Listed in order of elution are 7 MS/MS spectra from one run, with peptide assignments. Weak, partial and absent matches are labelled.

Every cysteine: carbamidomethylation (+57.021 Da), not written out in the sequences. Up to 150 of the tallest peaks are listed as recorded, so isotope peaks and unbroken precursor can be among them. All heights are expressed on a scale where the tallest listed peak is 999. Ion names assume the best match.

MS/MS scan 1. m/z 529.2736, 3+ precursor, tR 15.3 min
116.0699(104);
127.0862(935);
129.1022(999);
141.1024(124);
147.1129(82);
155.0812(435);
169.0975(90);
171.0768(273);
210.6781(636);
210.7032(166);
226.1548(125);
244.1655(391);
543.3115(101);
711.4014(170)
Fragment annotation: 147.1129 [y1]; 244.1655 [y2]; 543.3115 [y5]; 711.4014 [y7]; 155.0812 [b2]; 129.1022 [y1-H2O]; 226.1548 [y2-H2O]; 127.0862 [a2]; 141.1024 [internal PA-CO]; 169.0975 [internal PA]
First choice: GPTSTTSDKPAPTTPK
Certainty: high, 90%
Next best: none
Elemental formula: C67H112N18O26 | Precursor mass error: -0.3 ppm | Bond coverage: 5 of 15 | Protein's organism: Homo sapiens

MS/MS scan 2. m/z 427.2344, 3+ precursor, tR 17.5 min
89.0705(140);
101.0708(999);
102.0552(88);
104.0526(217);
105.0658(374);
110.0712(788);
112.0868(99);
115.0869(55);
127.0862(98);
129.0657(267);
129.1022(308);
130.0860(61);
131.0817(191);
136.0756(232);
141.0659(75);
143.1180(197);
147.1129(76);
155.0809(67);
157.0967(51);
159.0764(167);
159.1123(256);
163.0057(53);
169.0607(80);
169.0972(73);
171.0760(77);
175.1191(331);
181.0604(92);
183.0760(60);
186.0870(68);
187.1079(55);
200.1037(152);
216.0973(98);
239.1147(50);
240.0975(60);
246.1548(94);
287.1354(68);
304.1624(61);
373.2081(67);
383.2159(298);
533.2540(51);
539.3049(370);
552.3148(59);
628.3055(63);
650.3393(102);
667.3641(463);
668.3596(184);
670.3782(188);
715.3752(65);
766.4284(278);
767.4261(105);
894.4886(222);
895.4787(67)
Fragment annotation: 175.1191 [y1]; 246.1548 [y2]; 383.2159 [y3]; 539.3049 [y5]; 667.3641 [y6]; 766.4284 [y7]; 894.4886 [y8]; 187.1079 [b2]; 650.3393 [y6-NH3]; 169.0972 [b2-H2O]; 159.1123 [a2]; 287.1354 [internal SAQ]; 101.0708 [imm. Q]; 110.0712 [imm. H]; 112.0868 [imm. R-NH3]; 767.4261 [y7 13C]
First choice: VSAQQVQGVHAR
Certainty: very high, 99%
Next best: none
Elemental formula: C53H90N20O17 | Precursor mass error: +1.6 ppm | Bond coverage: 8 of 11 | Protein's organism: Homo sapiens

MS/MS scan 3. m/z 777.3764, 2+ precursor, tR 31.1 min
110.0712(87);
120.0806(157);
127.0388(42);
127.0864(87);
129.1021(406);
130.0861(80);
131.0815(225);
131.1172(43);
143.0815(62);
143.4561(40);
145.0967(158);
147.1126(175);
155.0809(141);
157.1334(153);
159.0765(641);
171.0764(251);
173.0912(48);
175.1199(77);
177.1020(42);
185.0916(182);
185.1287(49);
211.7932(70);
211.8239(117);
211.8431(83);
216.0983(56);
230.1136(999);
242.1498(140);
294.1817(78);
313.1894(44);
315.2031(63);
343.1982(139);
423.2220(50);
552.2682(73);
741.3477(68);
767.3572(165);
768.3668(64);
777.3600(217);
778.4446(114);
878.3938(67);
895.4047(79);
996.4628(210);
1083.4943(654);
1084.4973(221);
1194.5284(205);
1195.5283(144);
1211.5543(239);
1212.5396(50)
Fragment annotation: 147.1126 [y1]; 294.1817 [y2]; 423.2220 [y3]; 552.2682 [y4]; 767.3572 [y6]; 996.4628 [y8]; 1083.4943 [y9]; 1211.5543 [y10]; 159.0765 [b2]; 230.1136 [b3]; 343.1982 [b4]; 129.1021 [y1-H2O]; 130.0861 [y1-NH3]; 878.3938 [y7-NH3]; 1194.5284 [y10-NH3]; 131.0815 [a2]; 315.2031 [a4]; 143.0815 [internal AA]; 157.1334 [internal AL-CO]; 185.1287 [internal AL]; 216.0983 [internal QS]; 242.1498 [internal LQ]; 313.1894 [internal ALQ]; 120.0806 [imm. F]; 768.3668 [y6 13C]; 1084.4973 [y9 13C]; 1195.5283 [y10-NH3 13C]
First choice: SAALQSTQSQEEFK
Certainty: very high, 99%
Next best: none
Elemental formula: C65H104N18O26 | Precursor mass error: +0.9 ppm | Bond coverage: 10 of 13 | Protein's organism: Homo sapiens

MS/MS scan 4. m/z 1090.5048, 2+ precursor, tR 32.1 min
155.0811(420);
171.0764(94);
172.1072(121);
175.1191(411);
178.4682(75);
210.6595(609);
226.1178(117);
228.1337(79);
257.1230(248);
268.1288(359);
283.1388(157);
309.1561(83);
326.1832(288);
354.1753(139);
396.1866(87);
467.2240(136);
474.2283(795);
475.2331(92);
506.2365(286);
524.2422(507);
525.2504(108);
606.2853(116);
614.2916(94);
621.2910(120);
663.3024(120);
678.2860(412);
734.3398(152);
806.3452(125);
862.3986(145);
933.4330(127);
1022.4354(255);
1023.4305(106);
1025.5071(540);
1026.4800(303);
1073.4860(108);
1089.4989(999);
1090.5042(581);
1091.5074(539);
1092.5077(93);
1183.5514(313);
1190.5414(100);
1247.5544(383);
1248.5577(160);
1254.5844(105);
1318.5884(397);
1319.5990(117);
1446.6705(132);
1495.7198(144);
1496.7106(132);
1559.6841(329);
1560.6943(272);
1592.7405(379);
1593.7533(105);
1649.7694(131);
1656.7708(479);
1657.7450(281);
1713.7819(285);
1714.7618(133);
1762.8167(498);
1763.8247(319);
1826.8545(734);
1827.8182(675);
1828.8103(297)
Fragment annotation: no ion series assigned
First choice: no confident match

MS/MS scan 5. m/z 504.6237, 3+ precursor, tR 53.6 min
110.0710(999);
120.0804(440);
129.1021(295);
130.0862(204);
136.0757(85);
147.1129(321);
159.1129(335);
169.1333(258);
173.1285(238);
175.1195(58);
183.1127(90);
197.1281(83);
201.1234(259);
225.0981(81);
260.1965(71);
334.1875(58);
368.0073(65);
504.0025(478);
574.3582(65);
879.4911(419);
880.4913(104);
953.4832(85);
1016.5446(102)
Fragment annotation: 147.1129 [y1]; 260.1965 [y2]; 574.3582 [y5]; 879.4911 [y8]; 1016.5446 [y9]; 201.1234 [b2]; 129.1021 [y1-H2O]; 130.0862 [y1-NH3]; 183.1127 [b2-H2O]; 173.1285 [a2]; 169.1333 [internal VP-CO]; 197.1281 [internal VP]; 225.0981 [internal HS]; 334.1875 [internal PVH]; 110.0710 [imm. H]; 120.0804 [imm. F]; 880.4913 [y8 13C]
First choice: ISVPVHSFASLNIK
Certainty: high, 90%
Next best: none
Elemental formula: C70H114N18O19 | Precursor mass error: -1.0 ppm | Bond coverage: 6 of 13 | Protein's organism: Homo sapiens

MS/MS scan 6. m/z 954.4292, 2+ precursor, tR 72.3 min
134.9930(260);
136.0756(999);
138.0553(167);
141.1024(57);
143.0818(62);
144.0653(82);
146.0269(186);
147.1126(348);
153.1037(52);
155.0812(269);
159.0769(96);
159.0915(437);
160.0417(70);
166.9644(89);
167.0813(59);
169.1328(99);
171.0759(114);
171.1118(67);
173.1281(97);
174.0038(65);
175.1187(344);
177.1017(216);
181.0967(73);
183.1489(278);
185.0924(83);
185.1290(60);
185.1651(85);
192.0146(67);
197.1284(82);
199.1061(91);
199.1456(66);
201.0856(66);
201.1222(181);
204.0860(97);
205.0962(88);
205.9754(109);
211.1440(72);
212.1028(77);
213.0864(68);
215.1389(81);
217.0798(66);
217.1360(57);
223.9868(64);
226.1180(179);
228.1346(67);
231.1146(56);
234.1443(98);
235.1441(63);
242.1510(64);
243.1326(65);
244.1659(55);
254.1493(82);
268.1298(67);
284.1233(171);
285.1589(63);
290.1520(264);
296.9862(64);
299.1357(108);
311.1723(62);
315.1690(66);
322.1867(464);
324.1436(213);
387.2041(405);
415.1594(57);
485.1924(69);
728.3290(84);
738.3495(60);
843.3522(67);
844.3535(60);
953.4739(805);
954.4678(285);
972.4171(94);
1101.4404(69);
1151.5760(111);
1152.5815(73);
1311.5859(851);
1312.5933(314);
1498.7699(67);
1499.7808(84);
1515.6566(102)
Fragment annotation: 175.1187 [y1]; 322.1867 [y2]; 728.3290 [y6]; 843.3522 [y7]; 972.4171 [y8]; 1101.4404 [y9]; 1311.5859 [y11]; 1515.6566 [y13]; 205.0962 [b2]; 177.1017 [a2]; 844.3535 [y7 13C]; 1312.5933 [y11 13C]
First choice: GFSTGFPLEEDFSGDFR
Certainty: very high, 99%
Next best: none
Elemental formula: C87H118N20O29 | Precursor mass error: +3.4 ppm | Bond coverage: 9 of 16 | Protein's organism: Homo sapiens

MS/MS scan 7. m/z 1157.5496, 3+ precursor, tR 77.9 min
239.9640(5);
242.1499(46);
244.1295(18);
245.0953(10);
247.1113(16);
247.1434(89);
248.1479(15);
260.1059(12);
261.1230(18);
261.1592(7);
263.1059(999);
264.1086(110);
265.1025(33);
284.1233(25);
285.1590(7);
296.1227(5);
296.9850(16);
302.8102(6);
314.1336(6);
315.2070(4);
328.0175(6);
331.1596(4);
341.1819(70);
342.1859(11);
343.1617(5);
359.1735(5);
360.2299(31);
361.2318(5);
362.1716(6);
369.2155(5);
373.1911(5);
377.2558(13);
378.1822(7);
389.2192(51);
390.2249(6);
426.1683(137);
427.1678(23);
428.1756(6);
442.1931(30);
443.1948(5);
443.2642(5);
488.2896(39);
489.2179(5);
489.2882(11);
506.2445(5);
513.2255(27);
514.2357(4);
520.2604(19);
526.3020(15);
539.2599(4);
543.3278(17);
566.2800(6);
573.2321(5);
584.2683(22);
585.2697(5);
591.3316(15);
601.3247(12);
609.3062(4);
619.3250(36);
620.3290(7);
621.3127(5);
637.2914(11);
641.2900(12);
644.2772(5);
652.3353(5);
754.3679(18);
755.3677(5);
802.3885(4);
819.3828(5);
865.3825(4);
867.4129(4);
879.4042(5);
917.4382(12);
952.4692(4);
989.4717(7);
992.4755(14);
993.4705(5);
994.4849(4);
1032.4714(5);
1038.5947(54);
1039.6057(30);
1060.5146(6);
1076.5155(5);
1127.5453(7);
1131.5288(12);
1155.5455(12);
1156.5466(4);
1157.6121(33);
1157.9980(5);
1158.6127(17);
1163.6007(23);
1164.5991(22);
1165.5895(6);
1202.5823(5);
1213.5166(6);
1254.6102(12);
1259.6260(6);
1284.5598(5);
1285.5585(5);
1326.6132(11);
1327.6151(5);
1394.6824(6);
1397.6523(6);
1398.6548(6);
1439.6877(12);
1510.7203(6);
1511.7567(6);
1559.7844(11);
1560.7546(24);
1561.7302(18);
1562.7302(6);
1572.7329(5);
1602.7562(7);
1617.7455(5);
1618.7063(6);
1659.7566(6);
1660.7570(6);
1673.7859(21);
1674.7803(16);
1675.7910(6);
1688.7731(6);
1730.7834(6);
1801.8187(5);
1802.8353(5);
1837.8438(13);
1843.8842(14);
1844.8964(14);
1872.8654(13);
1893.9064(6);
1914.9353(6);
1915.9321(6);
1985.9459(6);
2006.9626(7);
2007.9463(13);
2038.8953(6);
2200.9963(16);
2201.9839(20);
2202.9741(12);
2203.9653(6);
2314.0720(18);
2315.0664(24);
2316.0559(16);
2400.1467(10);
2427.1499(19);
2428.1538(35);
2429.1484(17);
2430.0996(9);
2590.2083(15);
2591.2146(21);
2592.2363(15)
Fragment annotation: 263.1059 [y2]; 426.1683 [y3]; 652.3353 [y5]; 247.1434 [b2]; 360.2299 [b3]; 488.2896 [b4]; 619.3250 [b5]; 1060.5146 [b9]; 1202.5823 [b11]; 245.0953 [y2-H2O]; 362.1716 [y3-CH4SO]; 591.3316 [a5]; 242.1499 [internal LQ]; 260.1059 [internal QM]; 261.1230 [internal YP]; 261.1592 [internal FL]; 296.1227 [internal PSE-H2O]; 314.1336 [internal PSE]; 373.1911 [internal LQM]; 389.2192 [internal FLQ]; 442.1931 [internal PSEQ]; 513.2255 [internal PSEQA]; 520.2604 [internal FLQM]; 584.2683 [internal PSEQAA]; 248.1479 [b2 13C]; 264.1086 [y2 13C]; 361.2318 [b3 13C]; 390.2249 [internal FLQ 13C]; 427.1678 [y3 13C]; 443.1948 [internal PSEQ 13C]; 489.2882 [b4 13C]; 585.2697 [internal PSEQAA 13C]; 620.3290 [b5 13C]
First choice: VFLQMPSEQAAGLYAGQYVHSSFSGYLLYPM[Oxidation]
Certainty: low, 60%
Next best: none

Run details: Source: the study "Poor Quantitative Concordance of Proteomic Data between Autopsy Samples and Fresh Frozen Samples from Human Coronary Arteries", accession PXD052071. Biological source: Homo sapiens. Guanidine extraction, ethanol precipitation, deglycosylation with PNGase F in 18O-water, reduction and alkylation, Trypsin/LysC digestion, C18 cleanup; nanoLC (EASY-Spray C18, 50 cm, 120 min) on Q Exactive HF, DDA top-15 HCD, label-free. Conditions of this sample: material: left anterior descending coronary artery, proximal segment. Cleavage enzyme: trypsin. Mass spectrometer Q Exactive HF, fragmentation HCD.